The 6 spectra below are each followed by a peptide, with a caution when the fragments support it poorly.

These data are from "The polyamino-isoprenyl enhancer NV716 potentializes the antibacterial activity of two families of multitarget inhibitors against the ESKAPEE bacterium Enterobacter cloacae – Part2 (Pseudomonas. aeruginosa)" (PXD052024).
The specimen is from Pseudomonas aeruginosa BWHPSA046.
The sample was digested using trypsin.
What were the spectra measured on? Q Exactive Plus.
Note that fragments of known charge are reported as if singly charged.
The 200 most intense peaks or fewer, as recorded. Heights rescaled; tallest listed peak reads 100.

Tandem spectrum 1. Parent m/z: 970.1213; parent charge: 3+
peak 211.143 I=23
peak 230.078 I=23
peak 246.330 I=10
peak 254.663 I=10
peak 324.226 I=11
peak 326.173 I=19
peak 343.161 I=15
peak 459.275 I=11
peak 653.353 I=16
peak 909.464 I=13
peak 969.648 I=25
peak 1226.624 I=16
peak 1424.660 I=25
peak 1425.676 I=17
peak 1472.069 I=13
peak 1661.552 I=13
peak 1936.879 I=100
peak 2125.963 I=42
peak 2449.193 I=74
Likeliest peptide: NDLDPLLVDDC(+57.02)IVGAGSNEGAQGHNIGR at M+2 (fair); else NDLDPLLVDDC(+57.02)IVGAGSN(+0.98)EGAQGHNIGR at M+1 (speculative)
Either deamidation, or the instrument picked a heavier isotope.
Labelled peaks for the first candidate:
653.353,y6
909.464,y9
1424.660,y15
2449.193,y24
230.078,b2
343.161,b3
2125.963,b21
211.143,internal-PL
324.226,internal-PLL
326.173,internal-LDP
1425.676,y15 isotope

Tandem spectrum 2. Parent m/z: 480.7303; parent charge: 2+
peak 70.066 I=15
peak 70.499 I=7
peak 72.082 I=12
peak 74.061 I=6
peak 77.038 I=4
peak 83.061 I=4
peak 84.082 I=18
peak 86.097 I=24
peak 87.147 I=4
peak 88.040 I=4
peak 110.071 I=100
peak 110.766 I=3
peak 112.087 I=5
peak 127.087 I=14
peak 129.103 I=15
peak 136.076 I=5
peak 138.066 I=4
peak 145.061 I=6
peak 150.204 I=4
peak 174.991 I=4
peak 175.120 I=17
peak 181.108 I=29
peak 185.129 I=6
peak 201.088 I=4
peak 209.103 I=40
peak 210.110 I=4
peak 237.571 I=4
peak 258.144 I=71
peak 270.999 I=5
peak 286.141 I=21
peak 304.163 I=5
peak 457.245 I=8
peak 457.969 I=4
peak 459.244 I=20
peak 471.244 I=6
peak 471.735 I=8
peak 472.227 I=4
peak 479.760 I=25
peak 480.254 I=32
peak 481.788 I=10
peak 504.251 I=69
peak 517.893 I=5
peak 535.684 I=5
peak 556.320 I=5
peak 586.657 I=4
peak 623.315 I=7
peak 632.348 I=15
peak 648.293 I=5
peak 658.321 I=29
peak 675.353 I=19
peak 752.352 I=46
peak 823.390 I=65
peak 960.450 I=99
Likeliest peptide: HAEEVYRG (tentative)
Labelled peaks:
623.315,y5
752.352,y6
823.390,y7
209.103,b2
181.108,a2
960.450,precursor
72.082,imm. V
110.071,imm. H
112.087,imm. R-NH3
136.076,imm. Y

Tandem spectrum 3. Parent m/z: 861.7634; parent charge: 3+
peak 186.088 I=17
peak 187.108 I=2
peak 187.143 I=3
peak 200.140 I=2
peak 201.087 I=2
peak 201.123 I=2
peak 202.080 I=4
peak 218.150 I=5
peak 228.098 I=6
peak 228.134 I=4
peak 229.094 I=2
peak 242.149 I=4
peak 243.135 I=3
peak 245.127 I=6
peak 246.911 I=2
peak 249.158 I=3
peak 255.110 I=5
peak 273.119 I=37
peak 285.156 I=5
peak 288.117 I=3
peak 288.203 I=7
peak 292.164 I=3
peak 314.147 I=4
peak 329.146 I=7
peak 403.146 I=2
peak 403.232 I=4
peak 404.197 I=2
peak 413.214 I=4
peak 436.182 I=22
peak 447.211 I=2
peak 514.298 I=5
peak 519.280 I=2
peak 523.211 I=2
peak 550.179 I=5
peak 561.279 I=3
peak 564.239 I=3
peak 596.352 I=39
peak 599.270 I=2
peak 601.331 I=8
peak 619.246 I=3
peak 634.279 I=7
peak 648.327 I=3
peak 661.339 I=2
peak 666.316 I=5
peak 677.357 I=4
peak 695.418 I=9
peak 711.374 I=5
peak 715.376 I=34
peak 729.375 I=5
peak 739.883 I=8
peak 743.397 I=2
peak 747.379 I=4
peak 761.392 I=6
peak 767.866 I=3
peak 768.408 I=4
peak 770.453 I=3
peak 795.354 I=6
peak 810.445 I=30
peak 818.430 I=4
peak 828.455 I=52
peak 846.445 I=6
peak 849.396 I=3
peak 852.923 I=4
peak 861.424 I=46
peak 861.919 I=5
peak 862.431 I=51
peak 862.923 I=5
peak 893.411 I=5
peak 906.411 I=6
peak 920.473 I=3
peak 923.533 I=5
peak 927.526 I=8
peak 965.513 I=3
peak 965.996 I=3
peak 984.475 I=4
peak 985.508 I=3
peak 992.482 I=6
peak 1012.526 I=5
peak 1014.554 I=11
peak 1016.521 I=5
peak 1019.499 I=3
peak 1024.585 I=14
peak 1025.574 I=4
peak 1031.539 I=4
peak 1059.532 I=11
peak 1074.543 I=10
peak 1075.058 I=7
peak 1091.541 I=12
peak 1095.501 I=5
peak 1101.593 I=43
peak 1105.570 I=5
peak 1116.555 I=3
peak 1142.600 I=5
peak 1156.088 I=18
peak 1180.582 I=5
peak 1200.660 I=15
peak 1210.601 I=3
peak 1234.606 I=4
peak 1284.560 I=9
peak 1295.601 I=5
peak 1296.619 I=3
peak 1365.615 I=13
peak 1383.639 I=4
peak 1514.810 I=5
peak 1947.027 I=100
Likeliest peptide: (+57.02)-TNYSNPPTHGASVVSSVLNSPELR (fair)
Labelled peaks:
288.203,y2
514.298,y4
601.331,y5
715.376,y6
828.455,y7
927.526,y8
1014.554,y9
1101.593,y10
1200.660,y11
1514.810,y15
1947.027,y19
1074.543,y21^2
1156.088,y22^2
273.119,b2
436.182,b3
523.211,b4
599.270,b11^2
1284.560,b12
1383.639,b13
292.164,y5-H2O^2
810.445,y7-H2O
965.513,y19-NH3^2
255.110,b2-H2O
619.246,b5-H2O
634.279,b12-NH3^2
1365.615,b13-H2O
245.127,a2
187.108,internal-SV
200.140,internal-LN-CO
202.080,internal-SN
228.134,internal-LN
243.135,internal-EL
561.279,internal-PPTHGA

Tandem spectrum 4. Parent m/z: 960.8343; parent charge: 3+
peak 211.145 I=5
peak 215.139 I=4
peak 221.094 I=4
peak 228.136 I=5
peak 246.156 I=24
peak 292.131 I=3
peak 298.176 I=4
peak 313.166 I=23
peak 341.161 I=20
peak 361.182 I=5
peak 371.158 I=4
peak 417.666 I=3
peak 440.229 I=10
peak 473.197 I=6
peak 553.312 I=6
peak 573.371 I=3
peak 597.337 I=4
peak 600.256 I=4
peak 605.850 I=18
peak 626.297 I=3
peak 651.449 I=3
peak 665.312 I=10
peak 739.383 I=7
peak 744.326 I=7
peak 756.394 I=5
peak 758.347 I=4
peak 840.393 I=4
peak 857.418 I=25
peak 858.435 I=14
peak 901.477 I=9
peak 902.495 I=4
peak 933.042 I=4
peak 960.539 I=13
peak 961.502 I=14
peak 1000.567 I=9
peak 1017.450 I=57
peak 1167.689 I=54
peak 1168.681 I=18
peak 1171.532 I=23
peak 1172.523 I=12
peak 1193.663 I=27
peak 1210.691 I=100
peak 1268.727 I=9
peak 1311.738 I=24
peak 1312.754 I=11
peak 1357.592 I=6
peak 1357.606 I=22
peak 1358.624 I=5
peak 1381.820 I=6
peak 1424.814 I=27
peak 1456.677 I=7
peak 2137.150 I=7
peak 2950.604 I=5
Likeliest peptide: TPVTC(+57.02)NAIC(+57.02)PGWVLTPLVQK(+43.01)QIDAR (good)
Labelled peaks:
246.156,y2
361.182,y3
901.477,y7
1000.567,y8
1210.691,y10
605.850,y10^2
1311.738,y11
1424.814,y12
2137.150,y18
298.176,b3
744.326,b7
857.418,b8
1017.450,b9
1171.532,b11
1357.606,b12
1456.677,b13
756.394,y6-NH3
1193.663,y10-NH3
597.337,y10-NH3^2
840.393,b8-NH3
211.145,internal-PL
215.139,internal-LT
228.136,internal-VQ
341.161,internal-PGW
440.229,internal-PGWV
553.312,internal-PGWVL

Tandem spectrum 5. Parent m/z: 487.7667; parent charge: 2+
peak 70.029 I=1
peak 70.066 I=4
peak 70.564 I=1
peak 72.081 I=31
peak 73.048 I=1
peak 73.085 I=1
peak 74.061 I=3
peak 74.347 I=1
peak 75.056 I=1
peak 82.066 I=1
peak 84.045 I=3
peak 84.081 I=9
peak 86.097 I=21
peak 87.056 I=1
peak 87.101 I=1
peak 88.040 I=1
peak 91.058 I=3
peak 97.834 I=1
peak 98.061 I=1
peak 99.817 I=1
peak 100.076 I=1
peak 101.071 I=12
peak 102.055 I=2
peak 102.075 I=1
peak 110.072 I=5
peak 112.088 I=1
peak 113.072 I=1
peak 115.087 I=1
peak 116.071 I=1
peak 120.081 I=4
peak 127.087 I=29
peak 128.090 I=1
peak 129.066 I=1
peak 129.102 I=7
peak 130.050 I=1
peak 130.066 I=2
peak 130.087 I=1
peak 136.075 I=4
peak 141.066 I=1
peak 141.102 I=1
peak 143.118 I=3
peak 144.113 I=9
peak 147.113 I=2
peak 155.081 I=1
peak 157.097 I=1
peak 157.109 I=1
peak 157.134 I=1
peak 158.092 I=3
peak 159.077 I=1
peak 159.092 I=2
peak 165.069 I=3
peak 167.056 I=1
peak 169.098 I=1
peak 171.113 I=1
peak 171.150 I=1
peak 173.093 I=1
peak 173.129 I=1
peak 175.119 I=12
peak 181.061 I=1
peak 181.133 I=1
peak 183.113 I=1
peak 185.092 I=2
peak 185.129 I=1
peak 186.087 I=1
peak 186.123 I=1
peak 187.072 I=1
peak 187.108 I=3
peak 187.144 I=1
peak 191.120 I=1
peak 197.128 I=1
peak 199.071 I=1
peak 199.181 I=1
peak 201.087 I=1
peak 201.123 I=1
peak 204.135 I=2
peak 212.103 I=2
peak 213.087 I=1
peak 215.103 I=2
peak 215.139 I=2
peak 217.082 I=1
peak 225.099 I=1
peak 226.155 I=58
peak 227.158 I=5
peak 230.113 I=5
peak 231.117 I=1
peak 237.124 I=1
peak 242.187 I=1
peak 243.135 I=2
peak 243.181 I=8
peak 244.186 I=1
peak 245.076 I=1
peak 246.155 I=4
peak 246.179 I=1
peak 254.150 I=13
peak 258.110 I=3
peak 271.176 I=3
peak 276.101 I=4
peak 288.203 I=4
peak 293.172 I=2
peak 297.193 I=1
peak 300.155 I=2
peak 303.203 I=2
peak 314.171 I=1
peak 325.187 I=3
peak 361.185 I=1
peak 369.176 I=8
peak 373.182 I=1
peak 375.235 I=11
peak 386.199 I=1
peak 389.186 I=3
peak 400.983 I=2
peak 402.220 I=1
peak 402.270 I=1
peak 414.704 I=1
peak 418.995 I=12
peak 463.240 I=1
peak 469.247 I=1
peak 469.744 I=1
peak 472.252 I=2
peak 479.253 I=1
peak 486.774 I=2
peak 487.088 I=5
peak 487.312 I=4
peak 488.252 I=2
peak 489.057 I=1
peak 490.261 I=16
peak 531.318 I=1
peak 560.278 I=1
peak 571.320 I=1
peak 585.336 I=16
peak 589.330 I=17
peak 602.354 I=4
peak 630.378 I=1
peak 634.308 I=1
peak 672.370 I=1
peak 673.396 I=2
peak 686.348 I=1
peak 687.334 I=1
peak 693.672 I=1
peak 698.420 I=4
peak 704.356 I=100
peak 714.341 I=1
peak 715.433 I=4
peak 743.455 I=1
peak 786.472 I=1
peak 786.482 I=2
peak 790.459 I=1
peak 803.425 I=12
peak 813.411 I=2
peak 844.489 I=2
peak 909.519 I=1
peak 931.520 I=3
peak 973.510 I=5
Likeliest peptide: K(+43.01)VDVDSLR (good); else (+43.01)-KVDVDSLR (speculative)
Too few site-determining ions to place the modification firmly.
Labelled peaks for the first candidate:
175.119,y1
288.203,y2
375.235,y3
490.261,y4
589.330,y5
704.356,y6
803.425,y7
402.220,y7^2
271.176,b2
386.199,b3
687.334,b6
157.109,y1-H2O
158.092,y1-NH3
472.252,y4-H2O
237.124,y4-NH3^2
571.320,y5-H2O
686.348,y6-H2O
254.150,b2-NH3
369.176,b3-NH3
144.113,a1
243.181,a2
479.253,precursor-NH3^2
173.129,internal-SL-CO
183.113,internal-SL-H2O
187.108,internal-VD-CO
201.123,internal-SL
215.103,internal-VD
314.171,internal-VDV
72.081,imm. V
86.097,imm. L/I
88.040,imm. D
112.088,imm. R-NH3
73.085,imm. V isotope
87.101,imm. L/I isotope
244.186,a2 isotope

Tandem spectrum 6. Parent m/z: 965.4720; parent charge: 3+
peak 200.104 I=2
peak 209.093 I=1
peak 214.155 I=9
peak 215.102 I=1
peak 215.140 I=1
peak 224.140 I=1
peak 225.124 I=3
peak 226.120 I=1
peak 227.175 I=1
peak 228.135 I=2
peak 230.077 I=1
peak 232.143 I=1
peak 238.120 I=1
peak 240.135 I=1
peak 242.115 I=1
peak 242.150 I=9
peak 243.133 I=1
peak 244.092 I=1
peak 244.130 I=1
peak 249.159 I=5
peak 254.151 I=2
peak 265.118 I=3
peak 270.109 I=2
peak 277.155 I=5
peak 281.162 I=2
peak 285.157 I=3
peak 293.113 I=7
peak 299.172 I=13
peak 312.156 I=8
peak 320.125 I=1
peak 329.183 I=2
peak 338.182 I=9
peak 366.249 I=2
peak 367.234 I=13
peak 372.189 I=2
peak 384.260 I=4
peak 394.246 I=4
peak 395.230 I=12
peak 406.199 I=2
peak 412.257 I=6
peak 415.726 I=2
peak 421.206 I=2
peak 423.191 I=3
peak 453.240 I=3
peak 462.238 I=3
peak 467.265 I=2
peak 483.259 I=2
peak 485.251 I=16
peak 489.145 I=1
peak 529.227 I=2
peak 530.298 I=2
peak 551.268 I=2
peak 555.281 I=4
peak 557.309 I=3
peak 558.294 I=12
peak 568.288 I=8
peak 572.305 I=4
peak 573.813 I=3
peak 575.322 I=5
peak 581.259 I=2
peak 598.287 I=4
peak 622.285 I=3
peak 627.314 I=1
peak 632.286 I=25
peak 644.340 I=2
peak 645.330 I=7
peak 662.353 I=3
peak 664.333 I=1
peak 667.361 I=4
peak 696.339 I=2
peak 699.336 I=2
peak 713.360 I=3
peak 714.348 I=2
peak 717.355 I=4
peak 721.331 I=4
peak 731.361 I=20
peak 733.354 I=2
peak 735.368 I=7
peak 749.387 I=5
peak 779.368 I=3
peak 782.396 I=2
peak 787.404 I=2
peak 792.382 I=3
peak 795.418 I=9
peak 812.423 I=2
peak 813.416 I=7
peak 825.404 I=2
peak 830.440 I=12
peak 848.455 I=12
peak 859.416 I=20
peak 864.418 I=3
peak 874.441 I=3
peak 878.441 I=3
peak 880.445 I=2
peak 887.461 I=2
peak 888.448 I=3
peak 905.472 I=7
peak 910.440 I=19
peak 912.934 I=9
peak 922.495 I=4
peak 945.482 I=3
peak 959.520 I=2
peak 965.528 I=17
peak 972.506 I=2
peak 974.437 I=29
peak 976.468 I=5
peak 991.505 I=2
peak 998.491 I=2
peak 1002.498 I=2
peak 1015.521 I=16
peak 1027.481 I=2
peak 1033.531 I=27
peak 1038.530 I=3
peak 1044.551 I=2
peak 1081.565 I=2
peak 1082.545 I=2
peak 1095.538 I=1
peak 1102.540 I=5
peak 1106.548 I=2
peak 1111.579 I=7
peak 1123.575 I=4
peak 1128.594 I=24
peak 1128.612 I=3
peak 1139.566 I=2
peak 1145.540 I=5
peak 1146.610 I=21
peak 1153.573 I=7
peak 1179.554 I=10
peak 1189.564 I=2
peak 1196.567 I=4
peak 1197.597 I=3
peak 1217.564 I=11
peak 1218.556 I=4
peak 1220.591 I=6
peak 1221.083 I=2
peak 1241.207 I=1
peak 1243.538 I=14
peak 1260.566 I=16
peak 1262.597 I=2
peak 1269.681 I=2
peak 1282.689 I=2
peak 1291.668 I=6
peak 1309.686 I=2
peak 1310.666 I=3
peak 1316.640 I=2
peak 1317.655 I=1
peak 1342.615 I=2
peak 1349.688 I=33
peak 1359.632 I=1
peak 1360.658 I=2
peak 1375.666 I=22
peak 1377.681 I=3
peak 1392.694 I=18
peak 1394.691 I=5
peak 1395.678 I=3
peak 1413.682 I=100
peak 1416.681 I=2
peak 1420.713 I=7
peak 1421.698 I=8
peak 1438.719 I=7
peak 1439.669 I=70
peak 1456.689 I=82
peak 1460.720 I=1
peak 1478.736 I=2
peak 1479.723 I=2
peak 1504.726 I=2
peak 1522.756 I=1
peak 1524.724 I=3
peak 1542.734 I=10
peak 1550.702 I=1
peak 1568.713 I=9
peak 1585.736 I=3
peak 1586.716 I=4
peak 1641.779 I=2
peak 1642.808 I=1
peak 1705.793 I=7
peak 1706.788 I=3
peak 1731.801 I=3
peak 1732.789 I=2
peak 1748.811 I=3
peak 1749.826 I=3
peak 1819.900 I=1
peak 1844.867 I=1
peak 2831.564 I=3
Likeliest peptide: QLGIYSSVGQLYEPVDK(+43.01)DQVM(+15.99)FYR (good)
Labelled peaks:
338.182,y2
485.251,y3
243.133,y3^2
632.286,y4
731.361,y5
859.416,y6
974.437,y7
1145.540,y8
1260.566,y9
1359.632,y10
1456.689,y11
1585.736,y12
1748.811,y13
242.150,b2
299.172,b3
412.257,b4
575.322,b5
662.353,b6
749.387,b7
848.455,b8
905.472,b9
1033.531,b10
1146.610,b11
1309.686,b12
1438.719,b13
1082.545,b19^2
1360.658,b23^2
568.288,y4-CH4SO
667.361,y5-CH4SO
795.418,y6-CH4SO
910.440,y7-CH4SO
1243.538,y9-NH3
1342.615,y10-NH3
1392.694,y11-CH4SO
1439.669,y11-NH3
1568.713,y12-NH3
1844.867,y14-NH3
224.140,b2-H2O
225.124,b2-NH3
281.162,b3-H2O
394.246,b4-H2O
395.230,b4-NH3
557.309,b5-H2O
558.294,b5-NH3
644.340,b6-H2O
645.330,b6-NH3
830.440,b8-H2O
887.461,b9-H2O
888.448,b9-NH3
1015.521,b10-H2O
1128.612,b11-H2O
1291.668,b12-H2O
1420.713,b13-H2O
1421.698,b13-NH3
1196.567,b21-H2O^2
214.155,a2
384.260,a4
215.102,internal-VD
226.120,internal-SVG-H2O
228.135,internal-QV
244.092,internal-DQ
244.130,internal-SVG
249.159,internal-IY-CO
265.118,internal-YE-CO
277.155,internal-IY
285.157,internal-VGQ
293.113,internal-YE
312.156,internal-PVD
372.189,internal-SVGQ
406.199,internal-LYE
421.206,internal-GIYS
462.238,internal-GQLY
483.259,internal-PVDK(+43.01)
598.287,internal-PVDK(+43.01)D
1749.826,y13 isotope